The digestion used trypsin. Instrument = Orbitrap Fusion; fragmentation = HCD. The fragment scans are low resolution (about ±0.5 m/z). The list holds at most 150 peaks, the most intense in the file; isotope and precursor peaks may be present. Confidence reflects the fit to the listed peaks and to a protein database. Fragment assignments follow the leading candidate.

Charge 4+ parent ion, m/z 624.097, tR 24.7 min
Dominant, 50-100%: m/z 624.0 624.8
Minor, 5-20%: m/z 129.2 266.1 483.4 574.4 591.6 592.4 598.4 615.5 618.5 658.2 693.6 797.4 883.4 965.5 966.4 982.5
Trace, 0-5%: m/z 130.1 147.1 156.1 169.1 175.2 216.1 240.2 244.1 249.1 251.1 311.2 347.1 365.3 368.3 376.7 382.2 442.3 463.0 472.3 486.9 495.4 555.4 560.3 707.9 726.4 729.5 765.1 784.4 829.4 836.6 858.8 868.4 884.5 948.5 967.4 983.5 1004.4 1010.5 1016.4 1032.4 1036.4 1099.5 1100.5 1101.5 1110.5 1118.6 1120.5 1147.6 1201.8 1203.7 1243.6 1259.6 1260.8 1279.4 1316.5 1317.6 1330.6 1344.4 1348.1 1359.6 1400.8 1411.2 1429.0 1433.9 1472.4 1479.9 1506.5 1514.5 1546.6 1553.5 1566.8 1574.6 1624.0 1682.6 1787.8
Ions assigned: 175.2 (y1); 598.4 (y6); 726.4 (y7); 797.4 (y8); 868.4 (y9); 965.5 (y10); 1036.4 (y11); 251.1 (b2); 618.5 (b6); 495.4 (b9^2); 1147.6 (b11); 574.4 (b11^2); 658.2 (b13^2); 693.6 (b14^2); 463.0 (b14^3); 729.5 (b15^2); 486.9 (b15^3); 765.1 (b16^2); 1032.4 (b22^2); 966.4 (y10 M+1)
Best candidate: HLAKAPAK(+43.01)ESAPAAAAPAAQPALAAR (confidence 70%) / HLAK(+43.01)APAKESAPAAAAPAAQPALAAR (confidence 10%) / another sequence or form (confidence 20%)
Too few site-determining ions to place the modification firmly.